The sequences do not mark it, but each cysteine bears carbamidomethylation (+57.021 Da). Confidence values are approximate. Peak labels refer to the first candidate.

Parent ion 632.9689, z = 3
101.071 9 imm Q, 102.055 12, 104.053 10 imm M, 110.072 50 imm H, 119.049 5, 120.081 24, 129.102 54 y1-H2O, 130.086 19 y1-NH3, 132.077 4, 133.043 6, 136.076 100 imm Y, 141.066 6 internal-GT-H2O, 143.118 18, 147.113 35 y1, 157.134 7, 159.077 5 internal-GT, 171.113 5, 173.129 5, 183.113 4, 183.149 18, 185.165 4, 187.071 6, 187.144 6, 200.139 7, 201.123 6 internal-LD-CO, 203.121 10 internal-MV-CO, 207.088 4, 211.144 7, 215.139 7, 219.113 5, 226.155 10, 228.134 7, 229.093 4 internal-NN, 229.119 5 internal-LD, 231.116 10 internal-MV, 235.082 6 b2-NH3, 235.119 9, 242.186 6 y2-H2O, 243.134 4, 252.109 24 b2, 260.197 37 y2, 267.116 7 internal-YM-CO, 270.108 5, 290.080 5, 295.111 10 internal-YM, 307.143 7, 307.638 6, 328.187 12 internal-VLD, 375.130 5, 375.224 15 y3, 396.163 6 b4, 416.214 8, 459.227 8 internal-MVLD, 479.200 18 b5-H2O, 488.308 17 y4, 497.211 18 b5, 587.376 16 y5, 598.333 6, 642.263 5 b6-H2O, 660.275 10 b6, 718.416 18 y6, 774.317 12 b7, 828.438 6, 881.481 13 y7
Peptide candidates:
1) HNSGTYNNQYMVLDLK (0.99)
PTMs: none
Chemical formula: C82H125N23O27S
Monoisotopic mass: 1895.8836 Da
Backbone bonds with an ion: 12 of 15
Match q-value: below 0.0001
Species: Mus musculus

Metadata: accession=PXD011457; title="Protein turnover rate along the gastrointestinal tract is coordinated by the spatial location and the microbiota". Sample organism: Mus musculus. Sample details: fraction: SAX fraction pH 3. Digested with trypsin. Peptide fragmentation: HCD.